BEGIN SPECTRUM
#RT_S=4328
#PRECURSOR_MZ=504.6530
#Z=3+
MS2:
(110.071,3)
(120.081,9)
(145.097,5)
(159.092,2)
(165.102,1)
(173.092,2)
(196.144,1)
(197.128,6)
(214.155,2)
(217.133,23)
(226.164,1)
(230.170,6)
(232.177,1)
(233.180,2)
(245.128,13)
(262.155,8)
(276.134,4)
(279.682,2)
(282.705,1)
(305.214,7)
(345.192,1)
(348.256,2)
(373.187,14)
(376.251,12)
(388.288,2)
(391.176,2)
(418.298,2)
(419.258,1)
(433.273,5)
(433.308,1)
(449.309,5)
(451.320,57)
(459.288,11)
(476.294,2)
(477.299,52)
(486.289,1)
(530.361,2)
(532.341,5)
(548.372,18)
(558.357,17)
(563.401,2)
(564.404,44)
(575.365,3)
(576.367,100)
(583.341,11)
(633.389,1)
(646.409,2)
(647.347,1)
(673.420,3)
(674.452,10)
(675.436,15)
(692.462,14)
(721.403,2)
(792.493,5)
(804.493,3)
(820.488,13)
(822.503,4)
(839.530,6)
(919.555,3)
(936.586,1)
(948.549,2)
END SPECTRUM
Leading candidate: [+304.2071]-ATVPFQLK[+304.2071]
Assignment confidence: 0.99
Modifications: a TMTpro tag on the N-terminus and a TMTpro tag on K8; Chemical formula: C59[13C]14H120N12[15N]4O17; Theoretical neutral mass: 1510.9368 Da; Intensity explained: 85%; Backbone bonds with an ion: 7 of 7; Protein: Family with sequence similarity 117, member B (Fam117b, F1M8D5); Taxon: Rattus norvegicus; Stretches of unproven order: none
Peak assignments: Imm-F = 120.081, internal VP = 197.128, internal PF-CO = 217.133, y1++ = 226.164, internal PF = 245.128, internal FQ = 276.134, y2++ = 282.705, intact tag = 305.214, a1+ = 348.256, internal PFQ = 373.187, b1+ = 376.251, y1-H2O+ = 433.308, a2+ = 449.309, y1+ = 451.320, b2-H2O+ = 459.288, b2+ = 477.299, a3+ = 548.372, b3-H2O+ = 558.357, y2+ = 564.404, b3+ = 576.367, b4+ = 673.420, y3-H2O+ = 674.452, y3-NH3+ = 675.436, y3+ = 692.462, a5+ = 792.493, b5+ = 820.488, y4-NH3+ = 822.503, y4+ = 839.530, y5-NH3+ = 919.555, y5+ = 936.586, b6+ = 948.549

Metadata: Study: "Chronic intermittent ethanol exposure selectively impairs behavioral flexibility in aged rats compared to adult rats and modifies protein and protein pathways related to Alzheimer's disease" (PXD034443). The sample derives from Rattus norvegicus. Sample details: material: hippocampus; time: young adult (8 weeks old at start); tmt mix: ethanol gavage and water gavage rats; fraction: 18. The protease here was trypsin. The instrument was Q Exactive HF.